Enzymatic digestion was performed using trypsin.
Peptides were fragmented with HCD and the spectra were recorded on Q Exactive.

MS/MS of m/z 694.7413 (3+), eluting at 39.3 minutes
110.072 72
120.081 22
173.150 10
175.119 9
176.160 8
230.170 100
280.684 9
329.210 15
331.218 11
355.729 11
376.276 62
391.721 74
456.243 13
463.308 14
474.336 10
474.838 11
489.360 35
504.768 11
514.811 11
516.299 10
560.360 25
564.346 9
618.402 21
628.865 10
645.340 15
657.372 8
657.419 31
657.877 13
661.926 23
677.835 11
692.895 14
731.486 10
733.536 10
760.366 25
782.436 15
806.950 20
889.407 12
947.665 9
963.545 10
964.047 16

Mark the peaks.
ion	m/z
y1	376.28
y2	733.54
y4	947.67
y4++	474.34
y7++	661.93
b1	331.22
b3	516.30
b4	645.34
b5	760.37
b6	889.41
imm F	120.08
tag ion	230.17
y4++ isotope	474.84

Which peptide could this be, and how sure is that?
[+229.1629]-TNAEN[+0.9840]EFVTIK[+229.1629]K[+229.1629]
Confidence: confident, 99%
Lower-ranked matches: none

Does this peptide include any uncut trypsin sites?
After K11; 1 in total.

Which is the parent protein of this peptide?
Keratin, type II cytoskeletal 1 (Krt1, P04104), residues 286 to 297 (shared; other genes: 1).